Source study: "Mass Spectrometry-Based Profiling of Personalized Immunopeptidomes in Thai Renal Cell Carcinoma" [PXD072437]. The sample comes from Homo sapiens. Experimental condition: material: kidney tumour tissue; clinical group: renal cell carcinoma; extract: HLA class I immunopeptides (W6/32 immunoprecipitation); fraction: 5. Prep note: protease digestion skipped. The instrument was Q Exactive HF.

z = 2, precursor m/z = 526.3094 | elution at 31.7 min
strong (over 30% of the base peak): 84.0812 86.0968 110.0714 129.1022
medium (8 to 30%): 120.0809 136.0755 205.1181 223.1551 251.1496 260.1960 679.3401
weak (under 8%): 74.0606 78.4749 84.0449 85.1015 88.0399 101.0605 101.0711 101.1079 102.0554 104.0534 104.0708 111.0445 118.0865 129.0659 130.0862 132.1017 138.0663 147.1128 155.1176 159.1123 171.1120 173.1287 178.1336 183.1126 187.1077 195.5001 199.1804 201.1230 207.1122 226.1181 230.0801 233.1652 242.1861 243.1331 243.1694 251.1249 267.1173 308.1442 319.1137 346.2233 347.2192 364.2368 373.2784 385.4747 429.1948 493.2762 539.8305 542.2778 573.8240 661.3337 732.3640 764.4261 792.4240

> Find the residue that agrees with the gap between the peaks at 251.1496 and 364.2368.
They sit 113.0872 apart, and that matches leucine or isoleucine (L/I) (residue mass 113.0841).

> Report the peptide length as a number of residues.
The peptide is 9 residues long.

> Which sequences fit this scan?
HLLEADIKL
Certainty: secure, 99%
Alternatives: none close

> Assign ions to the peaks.
y(1) (132.1017), y(2) (260.1960), y(3) (373.2784), b(2) (251.1496), b(3) (364.2368), b(4) (493.2762), b(6) (679.3401), b(7) (792.4240), y(2)-H2O (242.1861), y(2)-NH3 (243.1694), b(3)-H2O (346.2233), b(6)-H2O (661.3337), a(2) (223.1551), a(7) (764.4261), internal LE (243.1331), internal LEAD (429.1948), E-H2O immonium (84.0449), K-NH3 immonium (84.0812), L/I immonium (86.0968), D immonium (88.0399), K immonium (101.1079), E immonium (102.0554), H immonium (110.0714)

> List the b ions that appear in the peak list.
b2, b3, b4, b6 and b7.

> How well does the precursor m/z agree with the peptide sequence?
We calculate m/z 526.3109, so the error is -2.9 ppm.

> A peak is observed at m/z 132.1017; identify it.
The peak at m/z 132.1017 belongs to y(1), i.e. the last residue (L), charge 1+.